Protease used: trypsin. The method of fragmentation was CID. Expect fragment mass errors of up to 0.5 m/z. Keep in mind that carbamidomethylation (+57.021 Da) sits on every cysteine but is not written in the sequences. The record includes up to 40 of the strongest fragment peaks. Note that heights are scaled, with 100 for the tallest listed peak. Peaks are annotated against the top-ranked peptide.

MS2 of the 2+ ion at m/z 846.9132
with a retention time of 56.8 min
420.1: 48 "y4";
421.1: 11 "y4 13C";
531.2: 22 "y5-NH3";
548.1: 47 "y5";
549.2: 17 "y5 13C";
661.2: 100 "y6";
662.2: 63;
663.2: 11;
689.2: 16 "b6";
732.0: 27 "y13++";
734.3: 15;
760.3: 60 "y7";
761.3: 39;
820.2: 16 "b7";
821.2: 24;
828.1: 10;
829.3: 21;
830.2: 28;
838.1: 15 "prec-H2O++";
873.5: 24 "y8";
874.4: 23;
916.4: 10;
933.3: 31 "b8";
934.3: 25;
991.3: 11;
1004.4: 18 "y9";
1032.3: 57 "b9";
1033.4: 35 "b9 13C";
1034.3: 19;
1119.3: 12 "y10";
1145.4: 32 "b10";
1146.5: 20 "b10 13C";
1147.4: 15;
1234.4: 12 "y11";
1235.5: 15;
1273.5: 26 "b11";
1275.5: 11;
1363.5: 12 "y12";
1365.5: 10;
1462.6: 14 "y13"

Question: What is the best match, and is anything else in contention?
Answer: VMVEDDMLVIQGESK, high

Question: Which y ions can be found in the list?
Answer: y4, y5, y6, y7, y8, y9, y10, y11, y12 and y13.

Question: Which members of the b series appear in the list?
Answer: b6, b7, b8, b9, b10 and b11.